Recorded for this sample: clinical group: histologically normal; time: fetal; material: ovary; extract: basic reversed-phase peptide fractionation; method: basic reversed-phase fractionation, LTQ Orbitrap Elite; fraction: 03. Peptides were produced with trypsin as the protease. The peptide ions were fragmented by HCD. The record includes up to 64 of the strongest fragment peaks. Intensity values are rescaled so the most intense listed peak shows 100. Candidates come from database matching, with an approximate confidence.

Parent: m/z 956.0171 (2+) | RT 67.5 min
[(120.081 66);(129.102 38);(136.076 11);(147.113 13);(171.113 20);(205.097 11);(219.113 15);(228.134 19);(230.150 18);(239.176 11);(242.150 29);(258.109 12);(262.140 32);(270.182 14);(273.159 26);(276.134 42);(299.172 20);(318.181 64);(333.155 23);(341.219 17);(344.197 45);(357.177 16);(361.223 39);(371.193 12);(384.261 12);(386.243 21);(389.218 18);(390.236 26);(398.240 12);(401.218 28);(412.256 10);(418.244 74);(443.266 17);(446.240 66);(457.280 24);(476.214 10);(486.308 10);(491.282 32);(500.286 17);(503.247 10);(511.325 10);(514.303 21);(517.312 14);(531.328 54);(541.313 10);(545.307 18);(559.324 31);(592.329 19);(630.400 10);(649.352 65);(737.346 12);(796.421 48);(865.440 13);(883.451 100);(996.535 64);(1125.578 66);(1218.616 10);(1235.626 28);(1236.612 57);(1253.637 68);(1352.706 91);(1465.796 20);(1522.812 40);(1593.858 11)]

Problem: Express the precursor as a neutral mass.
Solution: It comes to 1910.020 Da, via (m/z − 1.00728) × 2.

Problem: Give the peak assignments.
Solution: y1 +K (147.113), y2 +D (262.140), y3 +K (390.236), y4 +T (491.282), y5 +T (592.329), y6 +G (649.352), y7 +F (796.421), y8 +S (883.451), y9 +I (996.535), y10 +E (1125.578), y11 +Q (1253.637), y12 +V (1352.706), y13 +L (1465.796), y14 +G (1522.812), y15 +A (1593.858), b2 +LG (171.113), b3 +F (318.181), b4 +A (389.218), b5 +G (446.240), b6 +L (559.324), y1-18 (129.102), y8-18 (865.440), y11-18 (1235.626), y11-17 (1236.612), b6-18 (541.313), a4 (361.223), a5 (418.244), a6 (531.328), internal-GF (205.097), internal-FA (219.113), internal-VQ (228.134), internal-TK (230.150), internal-AGL (242.150), internal-QE (258.109), internal-GLV (270.182), internal-GFA (276.134), internal-GFAG (333.155), internal-LVQ (341.219), internal-VQE (357.177), internal-QEI (371.193), internal-GLVQ (398.240), F immonium (120.081)

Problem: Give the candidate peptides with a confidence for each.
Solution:
1. LGFAGLVQEISFGTTKDK (confidence 99%)

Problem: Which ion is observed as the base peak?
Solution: The peak at m/z 883.451 comes from y8, that is, the last 8 residues (SFGTTKDK), charge 1+.